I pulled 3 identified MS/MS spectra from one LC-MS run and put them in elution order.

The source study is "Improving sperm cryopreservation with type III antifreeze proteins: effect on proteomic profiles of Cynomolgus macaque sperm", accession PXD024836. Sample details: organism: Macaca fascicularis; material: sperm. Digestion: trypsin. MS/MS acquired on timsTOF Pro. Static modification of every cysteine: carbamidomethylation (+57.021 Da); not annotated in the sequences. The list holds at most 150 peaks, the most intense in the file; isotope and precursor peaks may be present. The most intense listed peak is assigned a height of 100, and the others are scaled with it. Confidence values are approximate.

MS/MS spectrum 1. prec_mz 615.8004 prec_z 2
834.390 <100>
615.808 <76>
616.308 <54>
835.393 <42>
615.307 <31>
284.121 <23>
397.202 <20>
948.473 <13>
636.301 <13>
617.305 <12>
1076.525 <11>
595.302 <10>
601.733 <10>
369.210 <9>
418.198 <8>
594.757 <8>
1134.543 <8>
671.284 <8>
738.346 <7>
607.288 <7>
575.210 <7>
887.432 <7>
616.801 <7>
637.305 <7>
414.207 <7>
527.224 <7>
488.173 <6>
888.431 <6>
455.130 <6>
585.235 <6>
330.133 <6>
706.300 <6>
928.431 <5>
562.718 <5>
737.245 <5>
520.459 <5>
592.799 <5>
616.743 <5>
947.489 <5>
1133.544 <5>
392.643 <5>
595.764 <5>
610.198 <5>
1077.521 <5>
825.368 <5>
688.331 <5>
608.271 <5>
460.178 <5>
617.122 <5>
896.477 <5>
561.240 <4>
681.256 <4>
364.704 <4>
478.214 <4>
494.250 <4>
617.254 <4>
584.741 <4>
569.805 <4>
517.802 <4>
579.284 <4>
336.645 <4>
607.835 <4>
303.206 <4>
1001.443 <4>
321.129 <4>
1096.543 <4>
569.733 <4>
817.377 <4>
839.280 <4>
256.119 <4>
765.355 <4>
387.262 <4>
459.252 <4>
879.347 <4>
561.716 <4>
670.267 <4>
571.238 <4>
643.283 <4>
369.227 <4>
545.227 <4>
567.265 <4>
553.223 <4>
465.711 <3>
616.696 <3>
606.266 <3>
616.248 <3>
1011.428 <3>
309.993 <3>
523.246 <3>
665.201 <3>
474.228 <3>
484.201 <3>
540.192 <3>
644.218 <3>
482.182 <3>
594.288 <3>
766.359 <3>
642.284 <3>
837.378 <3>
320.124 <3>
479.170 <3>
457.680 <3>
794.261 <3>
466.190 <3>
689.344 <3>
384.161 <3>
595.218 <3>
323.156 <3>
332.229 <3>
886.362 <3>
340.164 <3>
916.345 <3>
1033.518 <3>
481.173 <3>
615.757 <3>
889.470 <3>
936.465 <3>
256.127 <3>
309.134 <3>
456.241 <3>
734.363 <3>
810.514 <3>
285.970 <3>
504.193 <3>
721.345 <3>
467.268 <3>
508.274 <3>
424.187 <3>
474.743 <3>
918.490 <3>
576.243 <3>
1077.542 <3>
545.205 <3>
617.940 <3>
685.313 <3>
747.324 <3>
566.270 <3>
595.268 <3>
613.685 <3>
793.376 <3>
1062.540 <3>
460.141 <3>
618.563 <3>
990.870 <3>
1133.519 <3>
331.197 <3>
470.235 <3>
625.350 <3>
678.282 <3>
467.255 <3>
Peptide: PGELPTCESLK
Match confidence: 99%
Modifications: only the fixed ones
Calculated mass: 1229.5962 Da
Precursor error: -8.1 ppm
Stretches of unproven order: C7-K11
Ion assignments:
256.127	a3
284.121	b3
369.210	a4
397.202	b4
459.252	y4-NH3
494.250	b5
567.265	y10++
575.210	int. PTCES
595.302	b6
607.288	prec-NH3++
636.301	y5
637.305	y5 isotope
817.377	y7-NH3
834.390	y7
835.393	y7 isotope
947.489	y8
1076.525	y9
1077.521	y9 isotope
1133.544	y10

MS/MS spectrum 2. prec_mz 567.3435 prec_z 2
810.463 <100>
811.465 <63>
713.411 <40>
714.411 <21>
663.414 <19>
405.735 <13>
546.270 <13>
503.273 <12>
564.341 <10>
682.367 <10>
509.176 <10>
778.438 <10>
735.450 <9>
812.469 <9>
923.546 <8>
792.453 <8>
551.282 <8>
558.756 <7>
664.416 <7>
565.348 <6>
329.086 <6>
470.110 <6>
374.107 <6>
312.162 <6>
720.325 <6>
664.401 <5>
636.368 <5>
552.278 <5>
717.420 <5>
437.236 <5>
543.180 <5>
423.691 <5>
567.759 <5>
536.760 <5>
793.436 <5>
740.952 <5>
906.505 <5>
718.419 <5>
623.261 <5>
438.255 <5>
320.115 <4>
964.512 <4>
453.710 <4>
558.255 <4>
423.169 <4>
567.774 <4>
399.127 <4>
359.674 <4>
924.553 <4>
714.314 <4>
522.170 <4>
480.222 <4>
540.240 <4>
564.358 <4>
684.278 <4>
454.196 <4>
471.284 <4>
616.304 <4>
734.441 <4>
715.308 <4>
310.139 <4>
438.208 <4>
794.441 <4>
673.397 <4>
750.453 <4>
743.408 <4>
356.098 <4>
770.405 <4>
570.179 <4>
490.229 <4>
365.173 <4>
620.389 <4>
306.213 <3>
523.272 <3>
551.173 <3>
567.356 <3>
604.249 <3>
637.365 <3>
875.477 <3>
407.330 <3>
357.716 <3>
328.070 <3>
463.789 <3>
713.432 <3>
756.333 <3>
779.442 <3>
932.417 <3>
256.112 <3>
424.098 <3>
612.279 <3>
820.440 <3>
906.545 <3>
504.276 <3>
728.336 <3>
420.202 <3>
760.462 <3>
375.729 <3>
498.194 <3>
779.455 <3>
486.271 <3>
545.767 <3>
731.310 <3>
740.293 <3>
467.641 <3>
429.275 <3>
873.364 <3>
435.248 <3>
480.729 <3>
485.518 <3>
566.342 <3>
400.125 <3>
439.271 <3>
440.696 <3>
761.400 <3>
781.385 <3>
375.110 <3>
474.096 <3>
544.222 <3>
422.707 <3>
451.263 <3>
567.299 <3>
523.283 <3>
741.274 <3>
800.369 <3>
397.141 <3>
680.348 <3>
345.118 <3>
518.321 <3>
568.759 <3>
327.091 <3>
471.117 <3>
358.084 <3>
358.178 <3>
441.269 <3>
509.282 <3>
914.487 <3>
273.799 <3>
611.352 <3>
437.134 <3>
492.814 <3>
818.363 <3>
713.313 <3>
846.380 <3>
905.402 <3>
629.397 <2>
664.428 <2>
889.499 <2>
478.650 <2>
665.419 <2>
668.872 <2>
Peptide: LPLPPLENLK
Match confidence: 99%
Modifications: none
Calculated mass: 1132.6856 Da
Precursor error: -11.6 ppm
Stretches of unproven order: L1-P2, P5-L6, E7-K10
Ion assignments:
306.213	b3-H2O
405.735	y7++
437.236	int. PPLE
503.273	y4
504.276	y4 isotope
713.411	y6
714.411	y6 isotope
792.453	y7-H2O
793.436	y7-NH3
794.441	y7-NH3 isotope
810.463	y7
811.465	y7 isotope
812.469	y7 2nd isotope
923.546	y8
924.553	y8 isotope

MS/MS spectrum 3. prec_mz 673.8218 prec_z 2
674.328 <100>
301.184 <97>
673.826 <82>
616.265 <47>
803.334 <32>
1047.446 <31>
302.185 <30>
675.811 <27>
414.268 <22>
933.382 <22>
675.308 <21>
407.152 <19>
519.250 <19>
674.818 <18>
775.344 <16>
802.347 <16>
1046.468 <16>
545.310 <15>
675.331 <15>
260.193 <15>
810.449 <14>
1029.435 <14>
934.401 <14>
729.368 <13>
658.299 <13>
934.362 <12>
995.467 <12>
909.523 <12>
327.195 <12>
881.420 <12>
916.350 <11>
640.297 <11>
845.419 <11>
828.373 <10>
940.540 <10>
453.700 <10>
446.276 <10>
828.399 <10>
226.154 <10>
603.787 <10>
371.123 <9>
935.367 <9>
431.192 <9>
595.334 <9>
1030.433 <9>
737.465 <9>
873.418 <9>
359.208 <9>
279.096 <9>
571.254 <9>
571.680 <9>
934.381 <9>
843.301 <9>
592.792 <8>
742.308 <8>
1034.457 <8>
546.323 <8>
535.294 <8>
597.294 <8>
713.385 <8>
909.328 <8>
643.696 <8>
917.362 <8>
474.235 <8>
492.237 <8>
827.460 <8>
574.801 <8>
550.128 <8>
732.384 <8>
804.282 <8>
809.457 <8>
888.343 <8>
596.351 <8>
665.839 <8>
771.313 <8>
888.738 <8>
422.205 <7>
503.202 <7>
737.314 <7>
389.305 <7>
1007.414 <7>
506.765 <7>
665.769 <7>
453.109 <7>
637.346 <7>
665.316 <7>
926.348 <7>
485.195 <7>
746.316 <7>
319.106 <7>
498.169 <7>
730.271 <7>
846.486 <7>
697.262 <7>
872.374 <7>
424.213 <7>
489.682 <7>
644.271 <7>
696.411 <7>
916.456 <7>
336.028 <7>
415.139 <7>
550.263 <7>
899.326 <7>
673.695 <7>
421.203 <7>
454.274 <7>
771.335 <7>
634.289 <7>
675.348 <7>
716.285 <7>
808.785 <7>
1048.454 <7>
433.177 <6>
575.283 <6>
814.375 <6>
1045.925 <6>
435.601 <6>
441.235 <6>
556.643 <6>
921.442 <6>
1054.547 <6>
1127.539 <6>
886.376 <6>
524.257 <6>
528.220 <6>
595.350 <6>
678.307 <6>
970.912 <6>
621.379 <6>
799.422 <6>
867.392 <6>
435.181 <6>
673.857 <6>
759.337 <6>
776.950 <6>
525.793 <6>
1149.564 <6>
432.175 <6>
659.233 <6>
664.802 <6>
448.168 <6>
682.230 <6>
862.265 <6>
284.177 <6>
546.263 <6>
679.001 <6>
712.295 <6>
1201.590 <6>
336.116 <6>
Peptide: YGD[Dehydrated]LANWMIPGK
Match confidence: 85%
Alternative assignments: none of these (15%)
Modifications: dehydration on D3
Calculated mass: 1345.6489 Da
Precursor error: -14.7 ppm
Stretches of unproven order: Y1-L4, P10-K12
Ion assignments:
301.184	y3
302.185	y3 isotope
414.268	y4
431.192	b4
503.202	int. ANWM
506.765	y9-NH3++
545.310	y5
616.265	b6
665.316	prec-NH3++
673.826	prec++
674.328	prec++ isotope
802.347	b7
828.399	y7-NH3
845.419	y7
916.350	b8-NH3
916.456	y8
933.382	b8
934.381	b8 isotope
1029.435	b9-NH3
1030.433	b9-NH3 isotope
1046.468	b9